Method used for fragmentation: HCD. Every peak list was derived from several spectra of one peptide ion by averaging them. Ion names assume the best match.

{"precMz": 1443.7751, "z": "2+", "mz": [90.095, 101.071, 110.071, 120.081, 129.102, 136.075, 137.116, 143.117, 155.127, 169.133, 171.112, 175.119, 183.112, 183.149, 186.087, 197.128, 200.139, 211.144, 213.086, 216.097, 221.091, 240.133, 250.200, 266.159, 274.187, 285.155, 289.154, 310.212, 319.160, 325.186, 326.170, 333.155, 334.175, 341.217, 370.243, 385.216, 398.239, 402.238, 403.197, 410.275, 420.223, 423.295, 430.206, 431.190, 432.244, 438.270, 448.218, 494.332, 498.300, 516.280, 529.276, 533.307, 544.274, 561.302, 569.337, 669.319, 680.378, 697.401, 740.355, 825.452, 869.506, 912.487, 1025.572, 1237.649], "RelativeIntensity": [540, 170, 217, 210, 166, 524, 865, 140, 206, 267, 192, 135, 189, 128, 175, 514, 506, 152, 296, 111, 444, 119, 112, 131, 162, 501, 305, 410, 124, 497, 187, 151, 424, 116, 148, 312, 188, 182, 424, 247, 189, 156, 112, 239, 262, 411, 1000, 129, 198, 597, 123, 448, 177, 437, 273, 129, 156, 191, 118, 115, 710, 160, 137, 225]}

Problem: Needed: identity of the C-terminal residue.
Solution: Lysine (K).

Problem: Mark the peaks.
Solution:
  155.127 y(1)
  385.216 y(3)
  498.300 y(4)
  569.337 y(5)
  825.452 y(7)
  912.487 y(8)
  1025.572 y(9)
  1237.649 y(11)
  221.091 b(2)
  334.175 b(3)
  448.218 b(4)
  561.302 b(5)
  137.116 y(1)-18
  266.159 y(2)-18
  430.206 b(4)-18
  431.190 b(4)-17
  544.274 b(5)-17
  680.378 b(6)-17
  420.223 a(4)
  533.307 a(5)
  285.155 GLN internal
  310.212 PVI internal
  326.170 PDL internal
  341.217 LNI internal
  398.239 GLNI internal
  423.295 PVIL internal
  494.332 PVILA internal
  669.319 PDLSQQ internal
  101.071 immonium Q
  136.075 immonium Y

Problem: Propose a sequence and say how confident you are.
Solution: YGLNIK(+8.01)PVILAADGSEPDLSQQALTEK(+8.01), probability 99%

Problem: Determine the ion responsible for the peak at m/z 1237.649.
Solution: Identity of m/z 1237.649: y(11) - the last 11 residues (PDLSQQALTEK), charge 1+.